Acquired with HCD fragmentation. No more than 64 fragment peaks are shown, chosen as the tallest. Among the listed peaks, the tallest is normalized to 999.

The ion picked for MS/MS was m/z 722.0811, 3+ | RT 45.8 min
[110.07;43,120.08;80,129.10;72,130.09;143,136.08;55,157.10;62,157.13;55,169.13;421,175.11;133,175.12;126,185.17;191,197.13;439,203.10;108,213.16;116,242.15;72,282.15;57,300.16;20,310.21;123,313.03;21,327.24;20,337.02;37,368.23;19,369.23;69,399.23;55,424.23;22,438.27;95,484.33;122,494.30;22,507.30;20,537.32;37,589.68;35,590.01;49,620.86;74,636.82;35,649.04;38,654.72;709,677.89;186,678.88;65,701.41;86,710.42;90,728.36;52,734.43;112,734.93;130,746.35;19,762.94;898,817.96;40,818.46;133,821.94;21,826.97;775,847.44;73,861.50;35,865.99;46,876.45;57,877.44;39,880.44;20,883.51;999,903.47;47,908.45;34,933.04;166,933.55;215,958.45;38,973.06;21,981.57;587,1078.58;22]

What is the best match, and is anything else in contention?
{"TTPVLQGLNGAVFRPEVPLR": "very high, 99%"}

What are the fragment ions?
immonium F 120.08, internal PV-CO 169.13, a2+ 175.11, y1+ 175.12, internal VL-CO 185.17, internal PV 197.13, b2+ 203.10, internal VL 213.16, internal LQ 242.15, b3-H2O+ 282.15, b3+ 300.16, internal PVL 310.21, y3-NH3+ 368.23, b4+ 399.23, internal PVLQ 438.27, y4+ 484.33, b5-H2O+ 494.30, y8++ 507.30, y11++ 620.86, y18+++ 654.72, y12++ 677.89, y6+ 710.42, y13++ 734.43, y14++ 762.94, y15-H2O++ 817.96, y15-NH3++ 818.46, y15++ 826.97, y16++ 883.51, y17++ 933.04, y17++ 13C 933.55, y18-NH3++ 973.06, y18++ 981.57